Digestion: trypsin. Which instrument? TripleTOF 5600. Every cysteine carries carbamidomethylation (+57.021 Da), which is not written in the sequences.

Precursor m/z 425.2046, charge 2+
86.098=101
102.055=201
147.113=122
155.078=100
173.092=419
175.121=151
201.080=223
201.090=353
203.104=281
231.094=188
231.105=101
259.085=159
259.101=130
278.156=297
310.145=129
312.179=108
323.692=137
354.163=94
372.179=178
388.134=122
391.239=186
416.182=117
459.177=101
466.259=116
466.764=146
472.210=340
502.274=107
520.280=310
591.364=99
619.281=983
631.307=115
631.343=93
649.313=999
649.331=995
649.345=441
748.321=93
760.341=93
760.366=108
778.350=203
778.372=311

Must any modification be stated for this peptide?
Nope.

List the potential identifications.
AEEEIMK - 99%

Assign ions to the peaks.
mz,ion
649.331,y(5)
173.092,a(2)
201.090,b(2)
778.372,y(6)
520.280,y(4)
278.156,y(2)
102.055,imm E
391.239,y(3)
372.179,int EEI
147.113,y(1)
631.307,y(5)-H2O
760.366,y(6)-H2O
502.274,y(4)-H2O
459.177,b(4)
86.098,imm L/I